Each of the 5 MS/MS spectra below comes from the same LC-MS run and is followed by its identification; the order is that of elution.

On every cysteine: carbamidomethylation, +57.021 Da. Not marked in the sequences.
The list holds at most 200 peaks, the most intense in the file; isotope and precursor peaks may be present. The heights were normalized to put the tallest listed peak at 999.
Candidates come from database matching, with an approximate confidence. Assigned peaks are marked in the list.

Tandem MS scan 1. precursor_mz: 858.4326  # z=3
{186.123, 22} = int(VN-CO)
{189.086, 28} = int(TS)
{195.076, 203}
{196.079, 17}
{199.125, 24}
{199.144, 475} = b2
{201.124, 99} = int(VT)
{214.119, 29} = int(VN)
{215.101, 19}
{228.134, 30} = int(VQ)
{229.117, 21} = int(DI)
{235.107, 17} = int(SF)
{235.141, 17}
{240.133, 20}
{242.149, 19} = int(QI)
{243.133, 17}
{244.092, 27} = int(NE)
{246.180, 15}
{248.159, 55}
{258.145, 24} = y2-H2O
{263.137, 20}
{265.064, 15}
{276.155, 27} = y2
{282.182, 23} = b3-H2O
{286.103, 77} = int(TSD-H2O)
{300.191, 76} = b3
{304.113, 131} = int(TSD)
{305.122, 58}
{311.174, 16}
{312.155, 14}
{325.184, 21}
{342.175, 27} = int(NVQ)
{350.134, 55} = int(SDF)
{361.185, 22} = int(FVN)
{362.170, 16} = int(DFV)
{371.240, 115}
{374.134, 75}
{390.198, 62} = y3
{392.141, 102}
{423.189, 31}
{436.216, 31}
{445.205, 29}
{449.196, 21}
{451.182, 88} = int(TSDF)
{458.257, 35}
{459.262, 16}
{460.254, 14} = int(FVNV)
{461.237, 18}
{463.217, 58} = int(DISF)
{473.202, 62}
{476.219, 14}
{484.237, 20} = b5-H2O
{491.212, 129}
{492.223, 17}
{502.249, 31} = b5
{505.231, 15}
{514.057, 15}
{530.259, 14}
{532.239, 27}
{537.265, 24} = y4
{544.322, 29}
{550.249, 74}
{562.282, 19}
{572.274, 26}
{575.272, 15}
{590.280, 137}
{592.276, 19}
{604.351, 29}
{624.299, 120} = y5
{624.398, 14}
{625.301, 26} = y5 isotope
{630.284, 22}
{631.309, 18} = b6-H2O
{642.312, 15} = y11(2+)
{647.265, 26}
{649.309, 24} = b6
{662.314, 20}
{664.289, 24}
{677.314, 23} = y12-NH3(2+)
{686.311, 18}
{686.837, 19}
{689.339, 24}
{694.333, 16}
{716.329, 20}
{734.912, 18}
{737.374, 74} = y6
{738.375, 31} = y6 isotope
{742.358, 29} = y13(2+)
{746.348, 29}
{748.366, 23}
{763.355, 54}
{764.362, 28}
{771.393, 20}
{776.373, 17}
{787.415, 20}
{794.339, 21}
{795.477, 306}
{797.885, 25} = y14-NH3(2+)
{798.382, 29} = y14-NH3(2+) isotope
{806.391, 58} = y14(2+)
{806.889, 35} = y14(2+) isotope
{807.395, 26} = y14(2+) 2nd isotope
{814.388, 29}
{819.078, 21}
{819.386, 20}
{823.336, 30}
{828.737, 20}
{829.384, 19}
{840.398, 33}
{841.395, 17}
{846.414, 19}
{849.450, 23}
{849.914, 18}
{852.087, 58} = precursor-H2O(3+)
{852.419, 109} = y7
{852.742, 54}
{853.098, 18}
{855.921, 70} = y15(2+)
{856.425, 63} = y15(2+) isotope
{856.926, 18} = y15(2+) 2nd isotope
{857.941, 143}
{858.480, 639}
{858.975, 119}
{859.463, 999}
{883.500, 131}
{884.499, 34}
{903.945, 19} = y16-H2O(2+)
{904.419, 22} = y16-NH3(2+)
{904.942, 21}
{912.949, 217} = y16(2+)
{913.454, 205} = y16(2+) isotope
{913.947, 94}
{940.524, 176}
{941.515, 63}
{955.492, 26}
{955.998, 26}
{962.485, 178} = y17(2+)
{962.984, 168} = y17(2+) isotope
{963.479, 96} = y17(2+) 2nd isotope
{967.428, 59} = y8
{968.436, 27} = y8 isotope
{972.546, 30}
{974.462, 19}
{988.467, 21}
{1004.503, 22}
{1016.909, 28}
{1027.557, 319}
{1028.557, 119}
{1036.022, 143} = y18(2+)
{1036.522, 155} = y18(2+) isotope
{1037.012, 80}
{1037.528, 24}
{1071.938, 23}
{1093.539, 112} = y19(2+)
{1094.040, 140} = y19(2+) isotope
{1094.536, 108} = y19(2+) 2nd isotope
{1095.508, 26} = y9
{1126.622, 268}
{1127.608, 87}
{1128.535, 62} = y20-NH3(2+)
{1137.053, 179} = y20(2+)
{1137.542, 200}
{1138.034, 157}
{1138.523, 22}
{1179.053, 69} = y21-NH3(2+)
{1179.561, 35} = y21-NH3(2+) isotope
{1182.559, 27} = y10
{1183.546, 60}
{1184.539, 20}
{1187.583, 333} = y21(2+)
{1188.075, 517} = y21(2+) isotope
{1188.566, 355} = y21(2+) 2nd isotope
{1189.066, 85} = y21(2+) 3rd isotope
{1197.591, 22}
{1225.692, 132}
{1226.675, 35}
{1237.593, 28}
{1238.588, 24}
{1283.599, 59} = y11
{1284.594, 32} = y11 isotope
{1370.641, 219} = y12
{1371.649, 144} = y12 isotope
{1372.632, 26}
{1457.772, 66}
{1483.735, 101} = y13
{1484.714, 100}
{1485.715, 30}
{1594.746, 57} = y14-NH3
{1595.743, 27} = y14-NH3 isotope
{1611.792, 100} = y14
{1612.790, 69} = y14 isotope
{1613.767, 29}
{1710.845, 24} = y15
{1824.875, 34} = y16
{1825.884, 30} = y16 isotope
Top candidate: VVTSDFVNVQISTSKDDISFNEK at M+1
Match confidence: high
Modifications: none | Explained intensity: 48% | Bonds covered: 20 of 22

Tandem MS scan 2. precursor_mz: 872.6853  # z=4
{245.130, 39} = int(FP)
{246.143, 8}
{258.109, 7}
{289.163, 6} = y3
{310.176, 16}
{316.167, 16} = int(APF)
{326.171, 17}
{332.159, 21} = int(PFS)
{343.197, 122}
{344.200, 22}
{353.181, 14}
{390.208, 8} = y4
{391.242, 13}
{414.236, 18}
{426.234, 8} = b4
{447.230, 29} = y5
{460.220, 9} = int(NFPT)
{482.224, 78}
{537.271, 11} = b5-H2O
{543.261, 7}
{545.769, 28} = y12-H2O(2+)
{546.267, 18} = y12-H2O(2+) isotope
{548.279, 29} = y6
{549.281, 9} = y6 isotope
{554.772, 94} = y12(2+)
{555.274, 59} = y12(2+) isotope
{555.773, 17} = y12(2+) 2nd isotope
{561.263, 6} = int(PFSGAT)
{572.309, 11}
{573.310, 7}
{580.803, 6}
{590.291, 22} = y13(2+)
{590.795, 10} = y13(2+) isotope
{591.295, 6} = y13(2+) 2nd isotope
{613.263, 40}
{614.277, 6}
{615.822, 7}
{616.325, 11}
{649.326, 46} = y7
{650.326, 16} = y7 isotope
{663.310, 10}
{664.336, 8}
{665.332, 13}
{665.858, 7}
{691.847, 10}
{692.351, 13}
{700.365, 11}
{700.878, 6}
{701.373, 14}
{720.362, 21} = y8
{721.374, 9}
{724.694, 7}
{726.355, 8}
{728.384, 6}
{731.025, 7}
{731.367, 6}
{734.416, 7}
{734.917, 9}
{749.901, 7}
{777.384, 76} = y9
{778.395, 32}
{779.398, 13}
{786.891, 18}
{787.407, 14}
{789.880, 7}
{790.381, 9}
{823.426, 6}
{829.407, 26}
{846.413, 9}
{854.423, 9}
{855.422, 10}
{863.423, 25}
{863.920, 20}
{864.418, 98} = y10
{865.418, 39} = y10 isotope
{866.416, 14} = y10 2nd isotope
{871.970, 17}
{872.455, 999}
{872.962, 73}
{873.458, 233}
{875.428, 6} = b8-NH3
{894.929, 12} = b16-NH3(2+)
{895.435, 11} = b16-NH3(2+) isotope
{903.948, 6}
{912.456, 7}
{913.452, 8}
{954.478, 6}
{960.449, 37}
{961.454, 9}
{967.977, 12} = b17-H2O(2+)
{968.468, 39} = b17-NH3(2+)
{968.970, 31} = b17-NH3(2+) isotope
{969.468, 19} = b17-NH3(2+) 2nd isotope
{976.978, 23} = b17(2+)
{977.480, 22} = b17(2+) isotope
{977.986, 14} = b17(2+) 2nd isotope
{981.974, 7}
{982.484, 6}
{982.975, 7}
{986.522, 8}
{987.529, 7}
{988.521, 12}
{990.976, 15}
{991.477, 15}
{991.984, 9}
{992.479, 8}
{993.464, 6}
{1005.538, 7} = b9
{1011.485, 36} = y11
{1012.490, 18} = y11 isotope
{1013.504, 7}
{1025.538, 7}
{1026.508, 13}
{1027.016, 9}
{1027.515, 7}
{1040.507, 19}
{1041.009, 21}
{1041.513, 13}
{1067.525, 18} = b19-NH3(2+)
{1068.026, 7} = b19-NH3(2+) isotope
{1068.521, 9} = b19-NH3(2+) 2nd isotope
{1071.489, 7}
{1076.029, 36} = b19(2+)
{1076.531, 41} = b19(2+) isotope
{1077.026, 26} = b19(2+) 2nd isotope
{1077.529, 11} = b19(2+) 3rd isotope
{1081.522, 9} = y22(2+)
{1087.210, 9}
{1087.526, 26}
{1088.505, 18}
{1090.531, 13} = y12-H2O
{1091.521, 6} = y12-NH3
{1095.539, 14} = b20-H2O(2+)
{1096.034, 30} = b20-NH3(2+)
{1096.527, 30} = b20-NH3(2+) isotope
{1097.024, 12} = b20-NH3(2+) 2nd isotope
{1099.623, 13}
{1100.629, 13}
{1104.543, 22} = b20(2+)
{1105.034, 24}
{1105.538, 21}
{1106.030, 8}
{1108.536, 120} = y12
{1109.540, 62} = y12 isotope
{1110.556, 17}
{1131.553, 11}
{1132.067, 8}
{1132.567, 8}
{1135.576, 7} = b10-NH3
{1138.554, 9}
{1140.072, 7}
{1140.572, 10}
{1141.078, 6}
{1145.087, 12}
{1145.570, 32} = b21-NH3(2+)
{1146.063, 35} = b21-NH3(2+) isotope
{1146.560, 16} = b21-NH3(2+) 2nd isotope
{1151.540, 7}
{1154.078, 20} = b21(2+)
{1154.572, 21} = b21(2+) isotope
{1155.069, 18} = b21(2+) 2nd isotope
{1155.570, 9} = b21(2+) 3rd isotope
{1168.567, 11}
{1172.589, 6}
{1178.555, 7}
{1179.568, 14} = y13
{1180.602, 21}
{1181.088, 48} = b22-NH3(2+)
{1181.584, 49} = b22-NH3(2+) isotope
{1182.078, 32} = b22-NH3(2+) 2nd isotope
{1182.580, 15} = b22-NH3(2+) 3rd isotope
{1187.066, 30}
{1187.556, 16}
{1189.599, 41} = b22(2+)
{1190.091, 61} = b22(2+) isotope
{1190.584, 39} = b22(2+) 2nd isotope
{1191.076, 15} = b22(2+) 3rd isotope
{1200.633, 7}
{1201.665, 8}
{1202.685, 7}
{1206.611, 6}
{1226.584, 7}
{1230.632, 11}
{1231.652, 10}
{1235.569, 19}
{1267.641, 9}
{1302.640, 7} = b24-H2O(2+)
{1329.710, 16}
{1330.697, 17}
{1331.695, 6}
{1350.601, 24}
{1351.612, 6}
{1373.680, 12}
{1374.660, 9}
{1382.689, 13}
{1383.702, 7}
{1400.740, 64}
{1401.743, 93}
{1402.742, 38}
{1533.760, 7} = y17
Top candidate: QVPTESHLIFTAETHNFPTGVAPFSGATTGTGGR at M+2
Match confidence: fairly high
Modifications: none | Explained intensity: 39% | Bonds covered: 17 of 33

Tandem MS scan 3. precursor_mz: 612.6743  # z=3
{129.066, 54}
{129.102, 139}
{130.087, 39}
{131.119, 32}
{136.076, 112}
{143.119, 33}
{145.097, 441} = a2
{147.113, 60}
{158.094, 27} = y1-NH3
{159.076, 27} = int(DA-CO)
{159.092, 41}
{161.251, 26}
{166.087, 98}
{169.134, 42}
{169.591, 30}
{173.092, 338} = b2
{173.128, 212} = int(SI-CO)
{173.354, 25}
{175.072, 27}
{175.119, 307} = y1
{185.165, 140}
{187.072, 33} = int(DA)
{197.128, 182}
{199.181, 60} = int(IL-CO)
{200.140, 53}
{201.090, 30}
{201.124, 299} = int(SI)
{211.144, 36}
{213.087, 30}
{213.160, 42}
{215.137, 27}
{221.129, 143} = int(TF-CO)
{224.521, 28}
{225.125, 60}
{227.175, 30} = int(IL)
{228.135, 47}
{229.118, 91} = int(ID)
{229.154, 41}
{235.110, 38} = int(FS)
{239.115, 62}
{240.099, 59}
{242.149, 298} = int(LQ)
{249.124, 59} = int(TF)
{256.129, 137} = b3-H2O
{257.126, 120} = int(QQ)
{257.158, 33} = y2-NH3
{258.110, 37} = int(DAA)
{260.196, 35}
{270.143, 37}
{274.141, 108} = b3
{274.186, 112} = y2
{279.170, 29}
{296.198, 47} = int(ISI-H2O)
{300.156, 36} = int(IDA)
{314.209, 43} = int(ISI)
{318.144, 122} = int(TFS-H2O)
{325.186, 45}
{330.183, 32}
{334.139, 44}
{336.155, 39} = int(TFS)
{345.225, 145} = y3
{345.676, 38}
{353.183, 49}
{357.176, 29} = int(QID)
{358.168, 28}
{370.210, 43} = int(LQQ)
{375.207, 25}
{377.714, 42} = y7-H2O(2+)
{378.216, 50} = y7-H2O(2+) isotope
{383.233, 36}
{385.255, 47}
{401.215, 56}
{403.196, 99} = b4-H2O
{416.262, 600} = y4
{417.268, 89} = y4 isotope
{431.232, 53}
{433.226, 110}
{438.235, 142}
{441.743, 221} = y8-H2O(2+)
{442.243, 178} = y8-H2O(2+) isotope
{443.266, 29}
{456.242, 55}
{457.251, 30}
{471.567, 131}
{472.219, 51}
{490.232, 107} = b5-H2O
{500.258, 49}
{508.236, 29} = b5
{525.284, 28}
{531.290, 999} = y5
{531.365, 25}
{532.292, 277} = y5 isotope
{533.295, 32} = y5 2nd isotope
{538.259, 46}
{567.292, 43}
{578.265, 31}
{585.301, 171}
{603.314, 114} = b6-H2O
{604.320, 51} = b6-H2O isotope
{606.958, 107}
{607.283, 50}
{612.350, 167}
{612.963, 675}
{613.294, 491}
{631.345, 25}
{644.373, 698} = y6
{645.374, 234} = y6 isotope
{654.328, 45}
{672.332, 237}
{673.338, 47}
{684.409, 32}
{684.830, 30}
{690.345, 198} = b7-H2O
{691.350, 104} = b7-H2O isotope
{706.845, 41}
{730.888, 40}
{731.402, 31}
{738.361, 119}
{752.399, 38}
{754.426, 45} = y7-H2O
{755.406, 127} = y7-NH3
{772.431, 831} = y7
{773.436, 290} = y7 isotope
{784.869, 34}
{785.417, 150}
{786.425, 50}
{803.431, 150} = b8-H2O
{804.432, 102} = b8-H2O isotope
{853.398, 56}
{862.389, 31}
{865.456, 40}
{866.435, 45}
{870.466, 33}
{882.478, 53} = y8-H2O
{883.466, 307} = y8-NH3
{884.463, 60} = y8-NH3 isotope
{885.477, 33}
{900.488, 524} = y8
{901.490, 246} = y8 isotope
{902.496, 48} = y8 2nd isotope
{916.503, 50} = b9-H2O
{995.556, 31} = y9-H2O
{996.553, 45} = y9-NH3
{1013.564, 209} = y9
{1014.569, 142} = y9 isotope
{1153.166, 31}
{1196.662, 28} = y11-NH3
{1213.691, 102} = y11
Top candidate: TATFSISILQQIDAAVR at M+2
Match confidence: high
Modifications: none | Explained intensity: 66% | Bonds covered: 13 of 16

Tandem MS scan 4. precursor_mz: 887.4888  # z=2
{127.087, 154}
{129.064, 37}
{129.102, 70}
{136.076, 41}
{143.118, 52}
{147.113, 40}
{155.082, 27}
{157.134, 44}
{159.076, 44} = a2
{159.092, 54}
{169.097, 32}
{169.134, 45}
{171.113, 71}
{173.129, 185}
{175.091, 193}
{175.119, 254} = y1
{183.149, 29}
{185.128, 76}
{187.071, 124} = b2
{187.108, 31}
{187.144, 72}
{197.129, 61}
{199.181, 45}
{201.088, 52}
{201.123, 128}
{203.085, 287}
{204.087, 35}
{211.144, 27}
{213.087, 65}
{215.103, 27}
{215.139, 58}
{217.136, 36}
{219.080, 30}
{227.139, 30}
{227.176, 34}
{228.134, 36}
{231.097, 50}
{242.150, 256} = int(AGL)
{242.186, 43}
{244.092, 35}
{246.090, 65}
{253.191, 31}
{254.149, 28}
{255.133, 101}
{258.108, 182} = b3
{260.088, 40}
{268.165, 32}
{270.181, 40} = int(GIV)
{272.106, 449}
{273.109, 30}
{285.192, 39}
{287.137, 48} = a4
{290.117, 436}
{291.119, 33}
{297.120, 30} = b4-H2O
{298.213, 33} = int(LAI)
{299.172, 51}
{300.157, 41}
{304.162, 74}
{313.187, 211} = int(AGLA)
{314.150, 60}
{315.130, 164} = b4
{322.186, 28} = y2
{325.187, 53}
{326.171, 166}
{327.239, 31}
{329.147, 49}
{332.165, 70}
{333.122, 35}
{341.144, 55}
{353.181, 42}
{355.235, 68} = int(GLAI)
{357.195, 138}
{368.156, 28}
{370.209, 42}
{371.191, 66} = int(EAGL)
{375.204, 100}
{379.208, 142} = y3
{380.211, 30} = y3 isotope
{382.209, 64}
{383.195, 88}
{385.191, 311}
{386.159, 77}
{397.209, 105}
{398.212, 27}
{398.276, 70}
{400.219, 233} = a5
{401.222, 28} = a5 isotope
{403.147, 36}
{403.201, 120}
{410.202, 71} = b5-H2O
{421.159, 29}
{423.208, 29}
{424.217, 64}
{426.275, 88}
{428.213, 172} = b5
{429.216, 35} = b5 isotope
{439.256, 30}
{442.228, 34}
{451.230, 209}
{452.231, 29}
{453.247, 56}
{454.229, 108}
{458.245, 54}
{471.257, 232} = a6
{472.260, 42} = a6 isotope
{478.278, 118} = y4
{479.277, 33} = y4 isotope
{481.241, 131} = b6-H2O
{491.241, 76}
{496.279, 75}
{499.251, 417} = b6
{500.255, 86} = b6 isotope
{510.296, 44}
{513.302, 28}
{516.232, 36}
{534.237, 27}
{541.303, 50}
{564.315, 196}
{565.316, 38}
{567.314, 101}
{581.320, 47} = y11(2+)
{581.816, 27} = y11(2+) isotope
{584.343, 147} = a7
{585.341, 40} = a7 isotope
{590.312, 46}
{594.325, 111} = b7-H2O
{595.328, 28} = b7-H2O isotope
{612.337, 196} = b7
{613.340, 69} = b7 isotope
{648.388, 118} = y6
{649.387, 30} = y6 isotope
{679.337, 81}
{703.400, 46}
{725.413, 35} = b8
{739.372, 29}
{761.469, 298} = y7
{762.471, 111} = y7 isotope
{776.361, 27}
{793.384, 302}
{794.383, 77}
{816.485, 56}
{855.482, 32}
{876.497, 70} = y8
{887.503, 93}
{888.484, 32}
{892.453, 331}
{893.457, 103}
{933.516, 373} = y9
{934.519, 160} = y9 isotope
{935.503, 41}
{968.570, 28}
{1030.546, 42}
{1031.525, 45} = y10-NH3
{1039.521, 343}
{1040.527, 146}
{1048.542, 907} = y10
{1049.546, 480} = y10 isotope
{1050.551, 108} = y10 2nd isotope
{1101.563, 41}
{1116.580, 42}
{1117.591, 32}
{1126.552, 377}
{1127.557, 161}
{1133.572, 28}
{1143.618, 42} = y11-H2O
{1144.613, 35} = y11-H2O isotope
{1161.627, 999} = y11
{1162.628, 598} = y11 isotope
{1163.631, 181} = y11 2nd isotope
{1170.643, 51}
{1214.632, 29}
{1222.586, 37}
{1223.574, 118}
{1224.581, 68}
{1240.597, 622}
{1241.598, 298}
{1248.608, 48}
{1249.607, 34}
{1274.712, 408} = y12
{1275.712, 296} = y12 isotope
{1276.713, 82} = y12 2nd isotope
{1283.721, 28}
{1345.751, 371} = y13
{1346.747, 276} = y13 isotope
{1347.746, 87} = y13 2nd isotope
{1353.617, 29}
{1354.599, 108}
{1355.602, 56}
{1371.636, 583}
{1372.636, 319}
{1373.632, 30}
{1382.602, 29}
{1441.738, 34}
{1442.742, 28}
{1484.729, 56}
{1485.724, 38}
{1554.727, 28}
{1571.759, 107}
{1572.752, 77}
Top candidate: GEAGLAILN[+0.9840]GDIGIVGFR at M+1
Match confidence: fairly high
Modifications: deamidation on N9 | Explained intensity: 45% | Bonds covered: 15 of 17

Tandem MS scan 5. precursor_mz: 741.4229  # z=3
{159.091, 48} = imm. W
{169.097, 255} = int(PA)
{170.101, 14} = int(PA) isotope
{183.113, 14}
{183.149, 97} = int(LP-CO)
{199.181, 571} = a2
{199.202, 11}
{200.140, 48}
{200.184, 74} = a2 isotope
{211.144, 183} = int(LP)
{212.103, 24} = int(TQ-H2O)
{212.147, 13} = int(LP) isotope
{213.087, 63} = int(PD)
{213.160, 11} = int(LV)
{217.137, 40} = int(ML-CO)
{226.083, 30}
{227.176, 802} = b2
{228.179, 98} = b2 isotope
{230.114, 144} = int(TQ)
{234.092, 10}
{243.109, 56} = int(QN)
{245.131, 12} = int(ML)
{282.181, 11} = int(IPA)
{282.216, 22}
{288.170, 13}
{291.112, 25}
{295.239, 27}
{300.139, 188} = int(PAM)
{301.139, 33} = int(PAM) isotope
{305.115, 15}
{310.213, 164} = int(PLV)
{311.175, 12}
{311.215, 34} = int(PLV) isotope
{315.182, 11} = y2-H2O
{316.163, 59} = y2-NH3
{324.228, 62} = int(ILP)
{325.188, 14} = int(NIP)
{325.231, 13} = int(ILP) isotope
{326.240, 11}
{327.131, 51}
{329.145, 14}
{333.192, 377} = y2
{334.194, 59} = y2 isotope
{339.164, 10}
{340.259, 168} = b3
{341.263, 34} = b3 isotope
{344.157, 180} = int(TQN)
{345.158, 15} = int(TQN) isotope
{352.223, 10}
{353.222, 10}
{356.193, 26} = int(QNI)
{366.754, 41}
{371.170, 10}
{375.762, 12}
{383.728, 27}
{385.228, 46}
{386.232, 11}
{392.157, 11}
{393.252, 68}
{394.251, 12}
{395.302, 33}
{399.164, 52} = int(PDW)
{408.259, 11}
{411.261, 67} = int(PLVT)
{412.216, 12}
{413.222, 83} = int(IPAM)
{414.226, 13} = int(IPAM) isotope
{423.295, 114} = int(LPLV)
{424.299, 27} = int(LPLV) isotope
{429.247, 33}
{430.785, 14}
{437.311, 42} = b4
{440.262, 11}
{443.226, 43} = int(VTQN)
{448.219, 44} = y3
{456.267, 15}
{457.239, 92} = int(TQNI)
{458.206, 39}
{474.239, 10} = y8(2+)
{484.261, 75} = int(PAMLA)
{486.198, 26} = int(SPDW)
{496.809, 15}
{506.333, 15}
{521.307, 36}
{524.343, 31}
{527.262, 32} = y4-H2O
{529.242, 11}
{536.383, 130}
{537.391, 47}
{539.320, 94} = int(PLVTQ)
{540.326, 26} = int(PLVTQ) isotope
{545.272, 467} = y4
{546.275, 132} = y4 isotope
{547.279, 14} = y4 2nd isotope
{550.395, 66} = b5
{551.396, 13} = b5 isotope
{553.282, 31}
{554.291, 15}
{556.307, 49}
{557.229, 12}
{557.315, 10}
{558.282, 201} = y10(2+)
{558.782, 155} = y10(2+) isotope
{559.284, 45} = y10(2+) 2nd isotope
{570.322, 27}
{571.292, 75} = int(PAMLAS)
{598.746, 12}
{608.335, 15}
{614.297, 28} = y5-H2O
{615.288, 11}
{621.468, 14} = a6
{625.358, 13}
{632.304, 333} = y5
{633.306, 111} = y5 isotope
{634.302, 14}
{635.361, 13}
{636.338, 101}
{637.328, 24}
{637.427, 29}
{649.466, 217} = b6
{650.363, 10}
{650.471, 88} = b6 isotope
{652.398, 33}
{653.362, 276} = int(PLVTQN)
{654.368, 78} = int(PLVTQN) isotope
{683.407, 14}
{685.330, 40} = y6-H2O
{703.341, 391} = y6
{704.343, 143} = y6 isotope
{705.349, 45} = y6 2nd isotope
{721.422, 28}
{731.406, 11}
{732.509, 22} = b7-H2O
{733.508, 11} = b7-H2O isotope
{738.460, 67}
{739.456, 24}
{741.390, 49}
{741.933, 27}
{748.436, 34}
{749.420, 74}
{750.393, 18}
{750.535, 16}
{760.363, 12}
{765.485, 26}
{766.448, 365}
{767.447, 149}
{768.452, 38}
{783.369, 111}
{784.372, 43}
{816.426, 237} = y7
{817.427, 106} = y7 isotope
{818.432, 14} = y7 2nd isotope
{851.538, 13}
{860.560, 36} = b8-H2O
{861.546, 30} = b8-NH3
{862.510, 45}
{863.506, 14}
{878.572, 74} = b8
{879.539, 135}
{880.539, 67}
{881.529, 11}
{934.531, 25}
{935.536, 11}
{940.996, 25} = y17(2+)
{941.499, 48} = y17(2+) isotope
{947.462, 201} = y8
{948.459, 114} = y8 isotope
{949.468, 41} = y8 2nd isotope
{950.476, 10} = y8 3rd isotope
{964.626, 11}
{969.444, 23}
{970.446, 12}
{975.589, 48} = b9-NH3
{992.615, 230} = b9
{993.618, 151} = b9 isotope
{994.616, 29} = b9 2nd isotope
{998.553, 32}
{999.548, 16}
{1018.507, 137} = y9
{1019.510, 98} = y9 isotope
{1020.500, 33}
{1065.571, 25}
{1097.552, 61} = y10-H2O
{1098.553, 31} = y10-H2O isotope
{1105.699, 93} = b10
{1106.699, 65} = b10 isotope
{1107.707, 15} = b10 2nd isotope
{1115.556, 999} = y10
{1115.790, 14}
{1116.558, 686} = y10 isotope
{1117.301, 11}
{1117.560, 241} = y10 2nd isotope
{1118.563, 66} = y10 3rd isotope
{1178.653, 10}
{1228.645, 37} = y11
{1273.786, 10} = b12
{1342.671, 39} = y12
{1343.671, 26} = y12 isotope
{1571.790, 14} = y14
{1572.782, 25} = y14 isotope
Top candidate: IILPLVTQNIPAMLASPDWK at M+2
Match confidence: high
Modifications: none | Explained intensity: 79% | Bonds covered: 16 of 19

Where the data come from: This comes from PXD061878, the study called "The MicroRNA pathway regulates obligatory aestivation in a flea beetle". Organism(s): Psylliodes chrysocephalus. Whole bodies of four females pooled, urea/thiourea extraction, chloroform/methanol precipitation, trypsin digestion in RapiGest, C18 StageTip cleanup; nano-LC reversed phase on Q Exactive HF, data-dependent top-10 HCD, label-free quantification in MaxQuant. Digestion was done with trypsin. Spectra were acquired by HCD fragmentation.